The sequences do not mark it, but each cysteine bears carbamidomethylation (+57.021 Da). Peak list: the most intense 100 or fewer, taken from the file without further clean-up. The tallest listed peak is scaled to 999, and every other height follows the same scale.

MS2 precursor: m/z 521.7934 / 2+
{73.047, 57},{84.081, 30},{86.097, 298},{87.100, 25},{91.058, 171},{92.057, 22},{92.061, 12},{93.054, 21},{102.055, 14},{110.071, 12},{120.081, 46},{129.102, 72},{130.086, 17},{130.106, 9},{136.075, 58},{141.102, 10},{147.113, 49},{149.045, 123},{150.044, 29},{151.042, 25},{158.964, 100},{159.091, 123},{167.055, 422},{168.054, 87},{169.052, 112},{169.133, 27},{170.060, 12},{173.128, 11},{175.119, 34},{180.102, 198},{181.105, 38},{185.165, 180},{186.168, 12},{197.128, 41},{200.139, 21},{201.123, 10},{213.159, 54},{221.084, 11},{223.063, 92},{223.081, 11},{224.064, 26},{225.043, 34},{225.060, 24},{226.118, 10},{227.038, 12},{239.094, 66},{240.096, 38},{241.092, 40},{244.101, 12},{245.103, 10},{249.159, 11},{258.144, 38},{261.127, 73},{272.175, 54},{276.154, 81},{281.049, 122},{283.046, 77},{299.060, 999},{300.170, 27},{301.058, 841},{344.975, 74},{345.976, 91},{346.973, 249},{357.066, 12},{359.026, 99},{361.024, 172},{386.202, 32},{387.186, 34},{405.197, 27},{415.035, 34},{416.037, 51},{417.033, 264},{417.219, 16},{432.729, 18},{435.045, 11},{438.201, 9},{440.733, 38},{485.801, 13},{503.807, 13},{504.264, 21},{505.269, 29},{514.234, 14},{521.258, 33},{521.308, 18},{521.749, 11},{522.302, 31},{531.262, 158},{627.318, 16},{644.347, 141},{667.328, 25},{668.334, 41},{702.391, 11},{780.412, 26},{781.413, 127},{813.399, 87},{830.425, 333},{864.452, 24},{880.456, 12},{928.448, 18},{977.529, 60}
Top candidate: VIWINQNR (99%)
PTMs: none | Error: +0.3 ppm | Share of listed intensity explained: 19% | Organism: Nitrososphaera viennensis
Fragment matches:
mz,ion
86.10,immonium L/I
87.10,immonium L/I+i
159.09,immonium W
175.12,y1
185.17,a2
186.17,a2+i
213.16,b2
417.22,y3
514.23,y4-NH3
531.26,y4
627.32,y5-NH3
644.35,y5
813.40,y6-NH3
830.43,y6

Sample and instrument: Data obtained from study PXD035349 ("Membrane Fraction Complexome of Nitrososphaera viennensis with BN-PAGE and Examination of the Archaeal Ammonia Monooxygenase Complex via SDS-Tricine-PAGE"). The sample is from Nitrososphaera viennensis EN76. The study characterises the membrane protein complexes of the ammonia-oxidizing archaeon Nitrososphaera viennensis to determine the subunit composition of the ammonia monooxygenase (AMO) complex. Membrane proteins from bioreactor-grown cells were separated by blue native PAGE, and gel bands were analysed by proteomics. The main AMO band was further resolved by SDS-Tricine-PAGE, and an AmoC band was digested with trypsin, chymotrypsin or GluC to distinguish AmoC homologs. The sample: strain: EN76; material: membrane fraction; medium: freshwater medium with ammonium chloride and pyruvate; setting: continuous bioreactor culture; extract: n-dodecyl-beta-D-maltoside solubilised membrane proteins, gel bands. Proteins were cut into peptides with trypsin. Source instrument: Q Exactive HF. Multiply charged fragments may be listed at their singly charged m/z, since the data were charge-deconvoluted.